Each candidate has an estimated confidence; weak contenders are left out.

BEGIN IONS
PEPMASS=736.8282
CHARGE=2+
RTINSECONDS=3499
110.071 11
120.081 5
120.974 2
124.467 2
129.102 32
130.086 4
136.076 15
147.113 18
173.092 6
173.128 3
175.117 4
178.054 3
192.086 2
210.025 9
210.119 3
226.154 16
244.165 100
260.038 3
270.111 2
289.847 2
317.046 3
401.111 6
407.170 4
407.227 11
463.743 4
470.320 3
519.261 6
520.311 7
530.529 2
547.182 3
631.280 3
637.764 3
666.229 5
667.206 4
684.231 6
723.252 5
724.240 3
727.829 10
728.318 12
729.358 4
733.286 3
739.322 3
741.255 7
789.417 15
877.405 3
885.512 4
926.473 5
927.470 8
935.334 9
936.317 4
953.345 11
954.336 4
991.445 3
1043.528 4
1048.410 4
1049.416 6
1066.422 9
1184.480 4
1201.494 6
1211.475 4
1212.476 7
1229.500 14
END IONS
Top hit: EACDQHGPDLYPK
Assignment confidence: 0.80
Other contenders: EACDQHGPDIYPK, 0.20
The I/L forms fit the peaks equally well.
Neutral mass: 1471.642 Da
Annotated peaks (best match):
147.113 y1
244.165 y2
407.227 y3
520.311 y4
789.417 y7
926.473 y8
463.743 y8^2
547.182 b5
684.231 b6
741.255 b7
953.345 b9
1066.422 b10
1229.500 b11
129.102 y1-H2O
130.086 y1-NH3
226.154 y2-H2O
519.261 y9-NH3^2
401.111 b4-H2O
666.229 b6-H2O
667.206 b6-NH3
723.252 b7-H2O
724.240 b7-NH3
935.334 b9-H2O
936.317 b9-NH3
1048.410 b10-H2O
1049.416 b10-NH3
1211.475 b11-H2O
1212.476 b11-NH3
173.092 a2
1201.494 a11
727.829 prec-H2O^2
728.318 prec-NH3^2
407.170 internal HGPD
110.071 immonium H
136.076 immonium Y

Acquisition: Species listed for the study: Homo sapiens and Mus musculus. Cleaved with trypsin. MS/MS acquired on Q Exactive.